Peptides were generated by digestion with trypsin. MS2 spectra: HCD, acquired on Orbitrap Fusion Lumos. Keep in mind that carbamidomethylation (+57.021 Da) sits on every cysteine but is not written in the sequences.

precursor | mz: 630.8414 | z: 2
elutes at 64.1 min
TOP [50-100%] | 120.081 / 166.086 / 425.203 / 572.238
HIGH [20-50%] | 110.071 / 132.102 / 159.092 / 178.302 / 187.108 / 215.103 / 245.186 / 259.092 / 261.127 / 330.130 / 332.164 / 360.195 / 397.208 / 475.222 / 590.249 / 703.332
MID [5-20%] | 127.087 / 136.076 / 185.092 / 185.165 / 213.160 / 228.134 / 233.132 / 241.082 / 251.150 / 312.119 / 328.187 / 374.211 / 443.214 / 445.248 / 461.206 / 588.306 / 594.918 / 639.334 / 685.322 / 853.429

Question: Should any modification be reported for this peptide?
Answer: Yes, list oxidation on M5.

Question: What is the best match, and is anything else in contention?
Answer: EEALM(ox)LVDVLL (almost certain)

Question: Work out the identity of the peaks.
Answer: 132.102 y1; 245.186 y2; 259.092 b2; 330.130 b3; 443.214 b4; 590.249 b5; 703.332 b6; 241.082 b2-H2O; 312.119 b3-H2O; 425.203 b4-H2O; 572.238 b5-H2O; 639.334 b6-CH4SO; 685.322 b6-H2O; 853.429 b8-CH4SO; 328.187 int(LVD); 332.164 int(ALM(ox)); 360.195 int(M(ox)LV); 374.211 int(LM(ox)L); 445.248 int(ALM(ox)L); 461.206 int(EALM(ox)); 475.222 int(M(ox)LVD)

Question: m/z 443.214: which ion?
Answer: The identity of the m/z 443.214 peak is b4: the first 4 residues (EEAL), charge 1+.

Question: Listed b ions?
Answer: b2, b3, b4, b5 and b6.